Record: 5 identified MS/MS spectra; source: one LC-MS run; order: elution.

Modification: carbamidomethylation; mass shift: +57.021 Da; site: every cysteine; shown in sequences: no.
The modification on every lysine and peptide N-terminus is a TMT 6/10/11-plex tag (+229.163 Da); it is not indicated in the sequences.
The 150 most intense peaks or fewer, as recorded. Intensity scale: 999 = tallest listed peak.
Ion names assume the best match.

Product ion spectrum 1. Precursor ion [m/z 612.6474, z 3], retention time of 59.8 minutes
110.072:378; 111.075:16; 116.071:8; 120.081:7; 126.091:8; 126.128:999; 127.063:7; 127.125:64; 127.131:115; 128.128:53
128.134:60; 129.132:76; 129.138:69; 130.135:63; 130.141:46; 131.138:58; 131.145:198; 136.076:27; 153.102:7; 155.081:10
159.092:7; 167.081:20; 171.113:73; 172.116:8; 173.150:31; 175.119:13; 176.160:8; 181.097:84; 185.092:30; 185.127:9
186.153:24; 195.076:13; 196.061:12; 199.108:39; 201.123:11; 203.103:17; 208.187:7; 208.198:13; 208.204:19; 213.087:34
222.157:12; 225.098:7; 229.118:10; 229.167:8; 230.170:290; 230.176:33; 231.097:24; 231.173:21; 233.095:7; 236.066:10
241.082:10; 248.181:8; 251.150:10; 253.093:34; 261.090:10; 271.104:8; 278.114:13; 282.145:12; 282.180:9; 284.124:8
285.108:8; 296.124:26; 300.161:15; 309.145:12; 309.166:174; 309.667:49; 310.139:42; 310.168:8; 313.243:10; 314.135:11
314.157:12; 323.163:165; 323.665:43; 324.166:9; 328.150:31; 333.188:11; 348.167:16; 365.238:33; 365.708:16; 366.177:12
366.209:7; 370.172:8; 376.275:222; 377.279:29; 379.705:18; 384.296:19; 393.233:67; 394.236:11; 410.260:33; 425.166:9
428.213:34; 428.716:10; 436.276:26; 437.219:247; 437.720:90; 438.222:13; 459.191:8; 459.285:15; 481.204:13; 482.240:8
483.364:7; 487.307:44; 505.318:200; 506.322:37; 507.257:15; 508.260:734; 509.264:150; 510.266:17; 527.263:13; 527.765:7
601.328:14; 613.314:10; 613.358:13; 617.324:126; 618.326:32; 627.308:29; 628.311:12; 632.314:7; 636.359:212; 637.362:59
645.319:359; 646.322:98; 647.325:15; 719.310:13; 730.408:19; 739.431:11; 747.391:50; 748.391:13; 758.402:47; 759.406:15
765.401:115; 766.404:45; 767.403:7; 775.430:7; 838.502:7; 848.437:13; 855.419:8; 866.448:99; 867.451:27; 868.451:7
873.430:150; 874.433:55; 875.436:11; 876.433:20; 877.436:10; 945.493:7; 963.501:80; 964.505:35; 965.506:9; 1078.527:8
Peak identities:
* 376.275 = y1 +K
* 505.318 = y2 +E
* 636.359 = y3 +M
* 765.401 = y4 +E
* 866.448 = y5 +T
* 963.501 = y6 +P
* 1078.527 = y7 +D
* 393.233 = b1 +Y
* 508.260 = b2 +D
* 645.319 = b3 +H
* 323.163 = b3^2
* 758.402 = b4 +L
* 379.705 = b4^2
* 873.430 = b5 +D
* 437.219 = b5^2
* 487.307 = y2-H2O
* 747.391 = y4-H2O
* 848.437 = y5-H2O
* 945.493 = y6-H2O
* 627.308 = b3-H2O
* 314.157 = b3-H2O^2
* 855.419 = b5-H2O
* 428.213 = b5-H2O^2
* 527.263 = b7-H2O^2
* 365.238 = a1
* 617.324 = a3
* 730.408 = a4
* 171.113 = internal PT-CO
* 181.097 = internal PT-H2O
* 185.092 = internal DP-CO
* 199.108 = internal PT
* 201.123 = internal LD-CO
* 203.103 = internal TE-CO
* 213.087 = internal DP
* 225.098 = internal DH-CO
* 229.118 = internal LD
* 231.097 = internal TE
* 233.095 = internal EM-CO
* 251.150 = internal HL
* 253.093 = internal DH
* 261.090 = internal EM
* 296.124 = internal DPT-H2O
* 310.139 = internal PTE-H2O
* 314.135 = internal DPT
* 328.150 = internal PTE
* 366.177 = internal DHL
* 459.191 = internal PTEM
* 481.204 = internal DHLD
* 110.072 = immonium H
* 136.076 = immonium Y
* 230.170 = whole tag
* 126.128 = reporter ion
* 127.125 = reporter ion
* 127.131 = reporter ion
* 128.128 = reporter ion
* 128.134 = reporter ion
* 129.132 = reporter ion
* 129.138 = reporter ion
* 130.135 = reporter ion
* 130.141 = reporter ion
* 131.138 = reporter ion
* 131.145 = reporter ion
* 111.075 = immonium H+i
* 172.116 = internal PT-CO+i
* 231.173 = whole tag+i
* 323.665 = b3^2+i
* 324.166 = b3^2+2i
* 377.279 = y1+i
* 394.236 = b1+i
* 428.716 = b5-H2O^2+i
* 437.720 = b5^2+i
* 438.222 = b5^2+2i
* 506.322 = y2+i
* 509.264 = b2+i
* 510.266 = b2+2i
* 527.765 = b7-H2O^2+i
* 618.326 = a3+i
* 628.311 = b3-H2O+i
* 637.362 = y3+i
* 646.322 = b3+i
* 647.325 = b3+2i
* 748.391 = y4-H2O+i
* 759.406 = b4+i
* 766.404 = y4+i
* 767.403 = y4+2i
* 867.451 = y5+i
* 868.451 = y5+2i
* 874.433 = b5+i
* 875.436 = b5+2i
* 964.505 = y6+i
* 965.506 = y6+2i
Peptide call: YDHLDPTEMEK
Confidence: almost certain
Theoretical neutral mass: 1834.9177 Da
Species: Homo sapiens

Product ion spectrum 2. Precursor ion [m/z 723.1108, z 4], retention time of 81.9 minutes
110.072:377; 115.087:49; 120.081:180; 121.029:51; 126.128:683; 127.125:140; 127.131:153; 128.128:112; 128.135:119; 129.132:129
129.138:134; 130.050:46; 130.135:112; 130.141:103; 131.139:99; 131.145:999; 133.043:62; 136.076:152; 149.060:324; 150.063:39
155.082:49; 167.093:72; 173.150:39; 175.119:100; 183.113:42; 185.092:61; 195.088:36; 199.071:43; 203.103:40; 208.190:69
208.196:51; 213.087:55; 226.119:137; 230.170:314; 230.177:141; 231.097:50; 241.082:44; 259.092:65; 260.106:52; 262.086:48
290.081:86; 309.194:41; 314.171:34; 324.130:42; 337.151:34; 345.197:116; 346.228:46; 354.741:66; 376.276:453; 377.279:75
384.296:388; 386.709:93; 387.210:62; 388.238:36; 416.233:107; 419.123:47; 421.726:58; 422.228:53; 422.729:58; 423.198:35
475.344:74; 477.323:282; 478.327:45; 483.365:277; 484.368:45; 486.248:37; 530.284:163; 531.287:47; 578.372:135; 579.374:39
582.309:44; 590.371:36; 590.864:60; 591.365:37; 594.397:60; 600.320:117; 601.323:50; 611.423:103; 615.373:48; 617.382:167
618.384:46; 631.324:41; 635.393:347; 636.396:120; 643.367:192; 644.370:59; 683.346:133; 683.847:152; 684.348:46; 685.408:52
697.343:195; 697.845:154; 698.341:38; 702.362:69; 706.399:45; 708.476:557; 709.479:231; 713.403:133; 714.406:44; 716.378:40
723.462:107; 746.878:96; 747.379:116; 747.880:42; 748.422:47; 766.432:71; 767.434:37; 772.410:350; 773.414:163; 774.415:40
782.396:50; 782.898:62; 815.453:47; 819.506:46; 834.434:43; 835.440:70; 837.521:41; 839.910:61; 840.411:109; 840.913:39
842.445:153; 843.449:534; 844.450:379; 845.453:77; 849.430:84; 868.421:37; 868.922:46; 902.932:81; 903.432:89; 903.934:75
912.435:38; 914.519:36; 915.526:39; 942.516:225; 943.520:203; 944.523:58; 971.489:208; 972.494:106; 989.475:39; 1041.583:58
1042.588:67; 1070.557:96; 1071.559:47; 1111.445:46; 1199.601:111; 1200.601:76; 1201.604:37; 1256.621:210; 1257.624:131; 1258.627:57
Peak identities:
* 376.276 = y1 +K
* 477.323 = y2 +T
* 578.372 = y3 +T
* 635.393 = y4 +G
* 766.432 = y5 +M
* 345.197 = b1 +D
* 416.233 = b2 +A
* 600.320 = b4 +PS
* 713.403 = b5 +L
* 842.445 = b6 +E
* 971.489 = b7 +E
* 1070.557 = b8 +V
* 1199.601 = b9 +E
* 1256.621 = b10 +G
* 697.343 = b11^2 +H
* 746.878 = b12^2 +V
* 782.396 = b13^2 +A
* 839.910 = b14^2 +D
* 868.421 = b15^2 +G
* 617.382 = y4-H2O
* 309.194 = y4-H2O^2
* 748.422 = y5-H2O
* 582.309 = b4-H2O
* 902.932 = b16-H2O^2
* 388.238 = a2
* 685.408 = a5
* 324.130 = internal EGH
* 423.198 = internal VEGH
* 110.072 = immonium H
* 230.170 = whole tag
* 126.128 = reporter ion
* 127.125 = reporter ion
* 127.131 = reporter ion
* 128.128 = reporter ion
* 128.135 = reporter ion
* 129.132 = reporter ion
* 129.138 = reporter ion
* 130.135 = reporter ion
* 130.141 = reporter ion
* 131.139 = reporter ion
* 131.145 = reporter ion
* 377.279 = y1+i
* 478.327 = y2+i
* 579.374 = y3+i
* 601.323 = b4+i
* 618.384 = y4-H2O+i
* 636.396 = y4+i
* 697.845 = b11^2+i
* 698.341 = b11^2+2i
* 714.406 = b5+i
* 747.379 = b12^2+i
* 747.880 = b12^2+2i
* 767.434 = y5+i
* 782.898 = b13^2+i
* 840.411 = b14^2+i
* 840.913 = b14^2+2i
* 868.922 = b15^2+i
* 903.432 = b16-H2O^2+i
* 903.934 = b16-H2O^2+2i
* 972.494 = b7+i
* 1071.559 = b8+i
* 1200.601 = b9+i
* 1201.604 = b9+2i
* 1257.624 = b10+i
* 1258.627 = b10+2i
Peptide call: DAPSLEEVEGHVADGSATEMGTTK
Confidence: almost certain
Theoretical neutral mass: 2888.4115 Da
Species: Homo sapiens

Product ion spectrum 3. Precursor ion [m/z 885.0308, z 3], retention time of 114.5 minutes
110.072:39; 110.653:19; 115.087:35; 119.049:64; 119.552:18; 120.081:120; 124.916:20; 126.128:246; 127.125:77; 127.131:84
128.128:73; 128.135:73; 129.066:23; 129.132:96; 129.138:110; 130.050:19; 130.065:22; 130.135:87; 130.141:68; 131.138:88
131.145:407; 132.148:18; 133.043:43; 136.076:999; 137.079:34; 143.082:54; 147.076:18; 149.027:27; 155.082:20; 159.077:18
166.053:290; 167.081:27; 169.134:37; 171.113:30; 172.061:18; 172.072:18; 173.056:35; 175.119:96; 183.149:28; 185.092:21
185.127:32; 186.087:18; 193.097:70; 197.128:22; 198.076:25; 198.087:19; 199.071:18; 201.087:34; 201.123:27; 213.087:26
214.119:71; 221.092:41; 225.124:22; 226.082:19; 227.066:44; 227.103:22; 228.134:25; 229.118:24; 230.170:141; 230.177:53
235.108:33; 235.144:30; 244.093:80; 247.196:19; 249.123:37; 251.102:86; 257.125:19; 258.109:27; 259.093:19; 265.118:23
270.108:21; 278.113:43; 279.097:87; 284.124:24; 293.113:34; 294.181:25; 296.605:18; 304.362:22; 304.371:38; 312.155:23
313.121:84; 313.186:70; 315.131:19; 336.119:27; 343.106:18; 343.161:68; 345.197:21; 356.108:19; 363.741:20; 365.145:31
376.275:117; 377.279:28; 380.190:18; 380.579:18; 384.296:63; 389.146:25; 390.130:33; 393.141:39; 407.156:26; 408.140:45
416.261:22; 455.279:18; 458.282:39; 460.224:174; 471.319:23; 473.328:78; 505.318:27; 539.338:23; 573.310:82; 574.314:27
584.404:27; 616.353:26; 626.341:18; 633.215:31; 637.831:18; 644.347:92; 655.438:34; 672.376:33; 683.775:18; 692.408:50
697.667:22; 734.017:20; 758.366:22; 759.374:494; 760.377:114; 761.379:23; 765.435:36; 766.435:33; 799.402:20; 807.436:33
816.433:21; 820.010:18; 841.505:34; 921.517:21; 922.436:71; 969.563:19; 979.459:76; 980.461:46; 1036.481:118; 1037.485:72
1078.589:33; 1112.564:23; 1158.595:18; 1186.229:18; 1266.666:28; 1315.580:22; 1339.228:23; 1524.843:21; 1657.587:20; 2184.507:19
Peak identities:
* 166.053 = y1 +M[Oxidation]
* 313.121 = y2 +F
* 345.197 = b1 +D
* 460.224 = b2 +D
* 573.310 = b3 +L
* 644.347 = b4 +A
* 759.374 = b5 +D
* 922.436 = b6 +Y
* 979.459 = b7 +G
* 1036.481 = b8 +G
* 249.123 = y2-CH4SO
* 626.341 = b4-H2O
* 616.353 = a4
* 173.056 = internal DG
* 185.127 = internal LA
* 193.097 = internal YG-CO
* 201.123 = internal DL-CO
* 221.092 = internal YG
* 228.134 = internal VQ
* 229.118 = internal DL
* 244.093 = internal QD
* 251.102 = internal DY-CO
* 265.118 = internal YE-CO
* 278.113 = internal YGG
* 279.097 = internal DY
* 293.113 = internal YE
* 336.119 = internal DYG
* 343.161 = internal VQD
* 390.130 = internal DYE-H2O
* 393.141 = internal DYGG
* 407.156 = internal QDY
* 408.140 = internal DYE
* 120.081 = immonium F
* 136.076 = immonium Y
* 230.170 = whole tag
* 126.128 = reporter ion
* 127.125 = reporter ion
* 127.131 = reporter ion
* 128.128 = reporter ion
* 128.135 = reporter ion
* 129.132 = reporter ion
* 129.138 = reporter ion
* 130.135 = reporter ion
* 130.141 = reporter ion
* 131.138 = reporter ion
* 131.145 = reporter ion
* 132.148 = reporter ion+i
* 137.079 = immonium Y+i
* 574.314 = b3+i
* 760.377 = b5+i
* 761.379 = b5+2i
* 980.461 = b7+i
* 1037.485 = b8+i
Peptide call: DDLADYGGYDGGYVQDYEDFM[Oxidation]
Confidence: almost certain
Theoretical neutral mass: 2652.0689 Da
Species: Homo sapiens

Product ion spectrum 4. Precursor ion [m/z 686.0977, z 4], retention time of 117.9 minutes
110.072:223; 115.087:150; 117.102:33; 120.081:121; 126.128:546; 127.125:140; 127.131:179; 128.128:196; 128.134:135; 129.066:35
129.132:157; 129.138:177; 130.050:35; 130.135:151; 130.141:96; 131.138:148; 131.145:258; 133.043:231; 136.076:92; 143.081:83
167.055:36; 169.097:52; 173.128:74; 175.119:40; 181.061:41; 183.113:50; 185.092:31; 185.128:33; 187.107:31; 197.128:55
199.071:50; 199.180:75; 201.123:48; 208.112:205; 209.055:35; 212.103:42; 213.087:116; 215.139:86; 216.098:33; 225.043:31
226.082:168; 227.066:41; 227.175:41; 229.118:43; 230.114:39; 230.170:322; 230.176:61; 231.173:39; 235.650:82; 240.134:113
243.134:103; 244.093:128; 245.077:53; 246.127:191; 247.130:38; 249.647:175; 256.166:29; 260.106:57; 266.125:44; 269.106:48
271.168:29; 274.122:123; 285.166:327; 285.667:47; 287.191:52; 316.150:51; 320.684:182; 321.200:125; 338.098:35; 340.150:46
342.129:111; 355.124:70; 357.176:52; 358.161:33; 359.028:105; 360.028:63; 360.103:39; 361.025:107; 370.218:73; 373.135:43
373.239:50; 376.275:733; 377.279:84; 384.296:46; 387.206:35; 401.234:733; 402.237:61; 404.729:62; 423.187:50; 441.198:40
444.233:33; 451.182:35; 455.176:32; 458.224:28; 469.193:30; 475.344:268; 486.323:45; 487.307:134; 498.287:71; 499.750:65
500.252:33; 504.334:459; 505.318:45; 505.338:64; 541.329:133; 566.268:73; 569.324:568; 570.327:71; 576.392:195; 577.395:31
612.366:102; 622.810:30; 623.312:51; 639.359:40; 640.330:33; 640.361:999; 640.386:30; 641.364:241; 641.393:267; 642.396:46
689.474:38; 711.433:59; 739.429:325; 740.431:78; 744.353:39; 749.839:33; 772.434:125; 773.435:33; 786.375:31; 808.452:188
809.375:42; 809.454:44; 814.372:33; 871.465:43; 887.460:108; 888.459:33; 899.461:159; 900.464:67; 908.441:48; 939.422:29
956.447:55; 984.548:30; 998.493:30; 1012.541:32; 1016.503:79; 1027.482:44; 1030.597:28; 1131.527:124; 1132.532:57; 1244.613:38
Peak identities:
* 376.275 = y1 +K
* 504.334 = y2 +Q
* 641.393 = y3 +H
* 321.200 = y3^2
* 772.434 = y4 +M
* 887.460 = y5 +D
* 444.233 = y5^2
* 1016.503 = y6 +E
* 1131.527 = y7 +D
* 566.268 = y7^2
* 1244.613 = y8 +L
* 622.810 = y8^2
* 744.353 = y10^2 +NE
* 287.191 = b1 +G
* 401.234 = b2 +N
* 498.287 = b3 +P
* 569.324 = b4 +A
* 640.361 = b5 +A
* 739.429 = b6 +V
* 899.461 = b7 +C
* 1012.541 = b8 +L
* 486.323 = y2-H2O
* 487.307 = y2-NH3
* 998.493 = y6-H2O
* 499.750 = y6-H2O^2
* 373.239 = a2
* 541.329 = a4
* 612.366 = a5
* 711.433 = a6
* 871.465 = a7
* 984.548 = a8
* 115.087 = internal AA-CO
* 143.081 = internal AA
* 169.097 = internal PA
* 199.180 = internal LL-CO
* 201.123 = internal LD-CO
* 212.103 = internal NP
* 215.139 = internal LE-CO
* 216.098 = internal EN-CO
* 226.082 = internal EN-H2O
* 227.066 = internal DE-H2O
* 227.175 = internal LL
* 229.118 = internal LD
* 240.134 = internal PAA
* 243.134 = internal LE
* 244.093 = internal EN
* 245.077 = internal DE
* 246.127 = internal CL-CO
* 260.106 = internal VC
* 266.125 = internal HQ
* 269.106 = internal MH
* 274.122 = internal CL
* 340.150 = internal ELD-H2O
* 355.124 = internal ENE-H2O
* 357.176 = internal LEN
* 358.161 = internal ELD
* 360.103 = internal DED
* 373.135 = internal ENE
* 387.206 = internal CLL
* 110.072 = immonium H
* 133.043 = immonium C(cam)
* 230.170 = whole tag
* 126.128 = reporter ion
* 127.125 = reporter ion
* 127.131 = reporter ion
* 128.128 = reporter ion
* 128.134 = reporter ion
* 129.132 = reporter ion
* 129.138 = reporter ion
* 130.135 = reporter ion
* 130.141 = reporter ion
* 131.138 = reporter ion
* 131.145 = reporter ion
* 231.173 = whole tag+i
* 247.130 = internal CL-CO+i
* 377.279 = y1+i
* 402.237 = b2+i
* 500.252 = y6-H2O^2+i
* 505.338 = y2+i
* 570.327 = b4+i
* 641.364 = b5+i
* 642.396 = y3+i
* 740.431 = b6+i
* 773.435 = y4+i
* 888.459 = y5+i
* 900.464 = b7+i
* 1132.532 = y7+i
Peptide call: GNPAAVCLLENELDEDMHQK
Confidence: almost certain
Theoretical neutral mass: 2740.3566 Da
Species: Homo sapiens

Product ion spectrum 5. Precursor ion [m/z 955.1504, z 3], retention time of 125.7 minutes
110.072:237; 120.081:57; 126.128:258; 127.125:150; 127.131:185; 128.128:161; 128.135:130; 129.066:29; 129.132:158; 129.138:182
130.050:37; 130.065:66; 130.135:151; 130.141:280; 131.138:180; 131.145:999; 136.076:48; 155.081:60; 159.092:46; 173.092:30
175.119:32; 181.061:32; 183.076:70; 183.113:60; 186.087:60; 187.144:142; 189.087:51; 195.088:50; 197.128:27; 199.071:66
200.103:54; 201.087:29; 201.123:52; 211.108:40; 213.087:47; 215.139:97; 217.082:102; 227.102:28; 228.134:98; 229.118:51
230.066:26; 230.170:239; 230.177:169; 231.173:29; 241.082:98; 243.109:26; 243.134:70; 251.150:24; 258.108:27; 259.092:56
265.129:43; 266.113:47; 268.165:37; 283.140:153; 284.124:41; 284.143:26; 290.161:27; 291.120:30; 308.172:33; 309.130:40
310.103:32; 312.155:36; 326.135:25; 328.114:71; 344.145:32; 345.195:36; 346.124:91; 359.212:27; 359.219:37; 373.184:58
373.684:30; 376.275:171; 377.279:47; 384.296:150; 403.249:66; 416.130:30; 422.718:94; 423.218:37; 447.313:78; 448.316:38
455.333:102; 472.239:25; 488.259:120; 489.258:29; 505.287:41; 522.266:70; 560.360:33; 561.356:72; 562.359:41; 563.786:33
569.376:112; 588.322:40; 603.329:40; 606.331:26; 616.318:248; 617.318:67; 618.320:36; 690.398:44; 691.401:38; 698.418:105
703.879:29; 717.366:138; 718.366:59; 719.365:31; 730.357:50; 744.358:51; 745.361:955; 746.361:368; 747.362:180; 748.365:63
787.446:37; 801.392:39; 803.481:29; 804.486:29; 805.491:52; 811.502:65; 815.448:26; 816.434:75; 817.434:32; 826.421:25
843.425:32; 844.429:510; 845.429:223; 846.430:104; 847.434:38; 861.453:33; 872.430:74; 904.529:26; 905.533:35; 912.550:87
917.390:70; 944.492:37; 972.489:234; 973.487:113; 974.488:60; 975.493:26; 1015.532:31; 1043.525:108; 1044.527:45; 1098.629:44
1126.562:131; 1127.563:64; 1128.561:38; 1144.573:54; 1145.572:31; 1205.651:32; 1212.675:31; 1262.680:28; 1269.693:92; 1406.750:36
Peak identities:
* 376.275 = y1 +K
* 805.491 = y4 +LRC
* 403.249 = y4^2
* 1205.651 = y8
* 603.329 = y8^2
* 345.195 = b1 +D
* 730.357 = b4 +QQE
* 801.392 = b5 +A
* 872.430 = b6 +A
* 230.170 = whole tag
* 126.128 = reporter ion
* 127.125 = reporter ion
* 127.131 = reporter ion
* 128.128 = reporter ion
* 128.135 = reporter ion
* 129.132 = reporter ion
* 129.138 = reporter ion
* 130.135 = reporter ion
* 130.141 = reporter ion
* 131.138 = reporter ion
* 131.145 = reporter ion
* 231.173 = whole tag+i
* 377.279 = y1+i
Peptide call: DQQEAALVDMVNDGVEDLRCK
Confidence: highly likely
Theoretical neutral mass: 2862.4257 Da
Species: Homo sapiens

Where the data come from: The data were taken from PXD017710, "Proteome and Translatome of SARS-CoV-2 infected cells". The sample was sourced from Homo sapiens. Human cells were infected with SARS-CoV-2 and their proteome and translatome were profiled at 2, 6, 10 and 24 hours after infection. Samples were multiplexed with TMT labelling, with a bridge channel of control sample, and the pooled multiplex was fractionated by high-pH reversed-phase chromatography. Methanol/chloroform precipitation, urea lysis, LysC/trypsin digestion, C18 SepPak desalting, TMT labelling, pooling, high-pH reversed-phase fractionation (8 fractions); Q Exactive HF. Experimental condition: run type: fraction series; material: cells; fraction: 2. The digest was prepared with trypsin. Spectra from Q Exactive HF, fragmentation method HCD.